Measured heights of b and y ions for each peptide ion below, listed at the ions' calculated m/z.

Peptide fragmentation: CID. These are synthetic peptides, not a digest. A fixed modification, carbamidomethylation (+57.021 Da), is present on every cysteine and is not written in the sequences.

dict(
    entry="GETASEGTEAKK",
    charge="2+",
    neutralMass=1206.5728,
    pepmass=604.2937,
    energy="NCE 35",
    Mz=[511.2617, 849.4312, 633.3566, 762.3992, 920.4683, 460.7378, 1021.5161, 288.1190, 346.2449, 425.2193, 576.3351, 575.2308, 475.2875, 1061.4746, 862.3425, 187.0713, 359.1561, 933.3796, 275.2078, 446.1881, 733.2999, 381.7032],
    intensity=[100, 62, 48, 27, 26, 17, 15, 12, 12, 10, 9, 7, 6, 6, 5, 4, 4, 4, 3, 2, 2, 1],
    assignment=["y10++", "y8", "y6", "y7", "y9", "y9++", "y10", "b3", "y3", "y8++", "y5", "b6", "y4", "b11", "b9", "b2", "b4", "b10", "y2", "b5", "b8", "y7++"]
)

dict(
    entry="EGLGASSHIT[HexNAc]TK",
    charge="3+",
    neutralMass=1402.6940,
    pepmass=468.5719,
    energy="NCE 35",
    Mz=[488.7509, 552.7802, 524.2695, 445.2349, 602.2780, 609.3223, 187.0713, 401.7189, 300.1554, 515.2460],
    intensity=[100, 48, 27, 15, 9, 4, 2, 2, 1, 1],
    assignment=["y7++", "y9++", "y8++", "y6++", "b7", "y10++", "b2", "y5++", "b3", "b6"]
)

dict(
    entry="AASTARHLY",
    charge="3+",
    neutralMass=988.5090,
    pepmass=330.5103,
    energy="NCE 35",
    Mz=[424.2247, 459.7432, 143.0815, 404.7249, 182.0812, 295.1652, 348.1828, 380.7086],
    intensity=[100, 18, 6, 4, 1, 1, 1, 1],
    assignment=["y7++", "y8++", "b2", "b8++", "y1", "y2", "b7++", "y6++"]
)

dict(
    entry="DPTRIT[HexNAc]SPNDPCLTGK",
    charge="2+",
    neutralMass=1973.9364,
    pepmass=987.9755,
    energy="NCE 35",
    Mz=[886.4120, 930.4620, 675.3494, 1300.6016, 887.4469, 1185.5746, 1771.8167, 881.9356, 1001.4720, 1088.5040],
    intensity=[100, 71, 56, 37, 22, 11, 4, 3, 2, 2],
    assignment=["b14++", "y15++", "y6", "b10", "b6", "b9", "b14", "y14++", "y9", "y10"]
)

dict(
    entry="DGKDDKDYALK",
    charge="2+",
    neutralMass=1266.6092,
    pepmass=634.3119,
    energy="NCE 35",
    Mz=[576.7984, 494.2973, 1121.5110, 967.4731, 852.4462, 1008.4269, 774.3264, 609.3243, 531.2045, 548.2877, 561.2591, 737.4192, 416.1776, 659.2995, 937.3898, 260.1969, 301.1506, 331.2340, 484.2402, 504.7171, 469.1985, 305.1658],
    intensity=[100, 29, 24, 21, 14, 14, 13, 11, 10, 10, 10, 10, 9, 5, 5, 4, 3, 3, 3, 3, 2, 1],
    assignment=["y10++", "y4", "b10", "y8", "y7", "b9", "b7", "y5", "b5", "y9++", "b10++", "y6", "b4", "b6", "b8", "y2", "b3", "y3", "y8++", "b9++", "b8++", "y5++"]
)

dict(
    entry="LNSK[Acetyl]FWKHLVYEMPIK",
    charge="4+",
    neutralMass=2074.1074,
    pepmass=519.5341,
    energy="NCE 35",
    Mz=[617.3327, 654.6817, 780.3961, 648.3666, 598.8324, 432.5801, 794.4196, 357.2496, 390.7017, 228.1343, 488.2901, 542.2903, 859.9398, 795.9287, 879.4645, 399.5573, 440.2359, 485.2718, 496.7779, 587.6567, 729.8983, 486.9346, 565.3074, 573.6290, 629.3549, 643.6746, 722.3945],
    intensity=[100, 88, 29, 21, 14, 11, 10, 9, 6, 5, 5, 5, 5, 4, 3, 2, 2, 2, 2, 2, 2, 1, 1, 1, 1, 1, 1],
    assignment=["y5", "y15+++", "y6", "b10++", "b9++", "b10+++", "b12++", "y3", "y6++", "b2", "y4", "b8++", "b13++", "y12++", "y7", "b9+++", "y7++", "b4", "y8++", "y13+++", "b11++", "b11+++", "y9++", "b13+++", "y10++", "b15+++", "y11++"]
)

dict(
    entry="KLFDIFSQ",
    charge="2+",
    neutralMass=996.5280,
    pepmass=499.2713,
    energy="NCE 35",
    Mz=[617.3657, 381.1768, 764.4341, 234.1084, 851.4662, 389.2547, 609.2878, 426.2367, 147.0764, 756.3563, 242.1863, 382.7207, 504.2816],
    intensity=[100, 86, 66, 45, 37, 19, 14, 10, 8, 8, 6, 4, 4],
    assignment=["b5", "y3", "b6", "y2", "b7", "b3", "y5", "b7++", "y1", "y6", "b2", "b6++", "b4"]
)